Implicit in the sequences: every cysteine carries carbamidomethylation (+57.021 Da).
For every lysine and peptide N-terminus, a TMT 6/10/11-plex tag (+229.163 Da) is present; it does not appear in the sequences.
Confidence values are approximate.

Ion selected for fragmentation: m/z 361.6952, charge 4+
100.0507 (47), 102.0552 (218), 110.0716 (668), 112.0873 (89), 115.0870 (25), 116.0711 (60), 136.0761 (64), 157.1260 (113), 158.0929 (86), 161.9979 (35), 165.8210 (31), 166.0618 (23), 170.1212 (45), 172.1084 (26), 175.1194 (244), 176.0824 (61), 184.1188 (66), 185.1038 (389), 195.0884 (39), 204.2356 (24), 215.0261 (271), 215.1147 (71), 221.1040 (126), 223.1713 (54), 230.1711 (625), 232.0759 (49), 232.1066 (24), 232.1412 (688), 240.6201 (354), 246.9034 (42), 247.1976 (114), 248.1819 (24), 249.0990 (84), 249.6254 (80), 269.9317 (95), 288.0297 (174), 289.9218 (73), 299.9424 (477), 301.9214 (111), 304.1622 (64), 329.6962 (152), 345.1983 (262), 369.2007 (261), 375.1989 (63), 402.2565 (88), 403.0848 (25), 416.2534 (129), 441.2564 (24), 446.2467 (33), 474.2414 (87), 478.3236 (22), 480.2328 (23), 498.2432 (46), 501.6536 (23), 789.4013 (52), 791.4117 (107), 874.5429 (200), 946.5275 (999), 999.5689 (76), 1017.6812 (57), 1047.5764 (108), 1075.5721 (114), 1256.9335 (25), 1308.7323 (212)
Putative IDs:
1) DEKDEHGR (99%)
Modified residues: only the fixed ones | Chemical formula: C54[13C]8H100N16[15N]2O21 | Share of listed intensity explained: 61% | Bond coverage: 7 of 7 | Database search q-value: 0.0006 | From protein: Heterogeneous nuclear ribonucleoprotein U-like protein 2 (HNRNPUL2, Q1KMD3) | Location: 205-212 | Precursor neutral mass: 1442.752 Da
Ions assigned: [(102.0552, "E immonium"), (110.0716, "H immonium"), (112.0873, "R-NH3 immonium"), (158.0929, "y1-NH3"), (175.1194, "y1"), (185.1038, "y3(2+)"), (195.0884, "HG internal"), (215.1147, "y2-NH3"), (230.1711, "tag ion"), (232.1412, "y2"), (240.6201, "y4-H2O(2+)"), (249.6254, "y4(2+)"), (345.1983, "b1"), (369.2007, "y3"), (416.2534, "b3(2+)"), (446.2467, "a2"), (474.2414, "b2"), (480.2328, "y4-H2O"), (498.2432, "y4"), (946.5275, "b4"), (1047.5764, "a5"), (1075.5721, "b5")]

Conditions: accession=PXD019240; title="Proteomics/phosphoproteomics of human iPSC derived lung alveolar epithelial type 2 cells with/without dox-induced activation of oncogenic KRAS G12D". The biological source of the sample is Homo sapiens. Conditions of this sample: strain: iPSC line with NKX2-1 GFP and SFTPC tdTomato reporters; material: iPSC-derived alveolar epithelial type 2 cells; genotype: doxycycline-inducible KRAS G12D in AAVS1; extract: whole proteome; tmt mix: doxycycline vs vehicle. The digesting enzyme was trypsin. What were the spectra measured on? Q Exactive HF-X. The software merged each recognised isotope cluster into one peak at charge 1.